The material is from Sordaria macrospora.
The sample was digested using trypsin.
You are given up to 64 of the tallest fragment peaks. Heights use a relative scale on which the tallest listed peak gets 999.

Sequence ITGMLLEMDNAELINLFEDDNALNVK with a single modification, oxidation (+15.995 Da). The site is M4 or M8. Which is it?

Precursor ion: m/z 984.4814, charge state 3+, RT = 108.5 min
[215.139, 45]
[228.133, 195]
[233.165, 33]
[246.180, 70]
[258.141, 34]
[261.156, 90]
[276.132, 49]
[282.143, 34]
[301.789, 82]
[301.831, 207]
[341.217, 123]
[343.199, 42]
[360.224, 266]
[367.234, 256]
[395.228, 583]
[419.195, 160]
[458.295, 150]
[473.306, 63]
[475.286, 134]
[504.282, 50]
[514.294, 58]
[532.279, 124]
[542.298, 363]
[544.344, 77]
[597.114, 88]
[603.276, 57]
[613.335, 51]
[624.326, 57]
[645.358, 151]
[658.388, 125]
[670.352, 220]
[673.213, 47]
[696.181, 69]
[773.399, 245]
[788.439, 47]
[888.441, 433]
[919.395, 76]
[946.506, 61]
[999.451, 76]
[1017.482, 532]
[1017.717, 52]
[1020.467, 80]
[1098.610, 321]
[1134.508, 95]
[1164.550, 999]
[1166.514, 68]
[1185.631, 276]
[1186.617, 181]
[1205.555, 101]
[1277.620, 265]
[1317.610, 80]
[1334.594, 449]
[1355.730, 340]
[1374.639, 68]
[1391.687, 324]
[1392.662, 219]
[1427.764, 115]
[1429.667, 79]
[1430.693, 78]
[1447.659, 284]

A fit to b4 at 419.195, b5 at 532.279 and b6 at 645.358 is obtained with M4 and not with M8. Assigned site M4: ITGM[+15.9949]LLEMDNAELINLFEDDNALNVK.

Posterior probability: 99%
Assigned peaks:
- b2, 215.139
- internal-IN, 228.133
- y2, 246.180
- internal-LIN, 341.217
- y3-17, 343.199
- y3, 360.224
- b4, 419.195
- y4, 473.306
- a5, 504.282
- b5, 532.279
- y5, 544.344
- b6, 645.358
- y6, 658.388
- y8, 888.441
- y9, 1017.482
- b9, 1020.467
- b10, 1134.508
- y10, 1164.550
- b11, 1205.555
- y11, 1277.620
- b12, 1334.594
- y12-17, 1374.639
- y12, 1391.687
- b13-18, 1429.667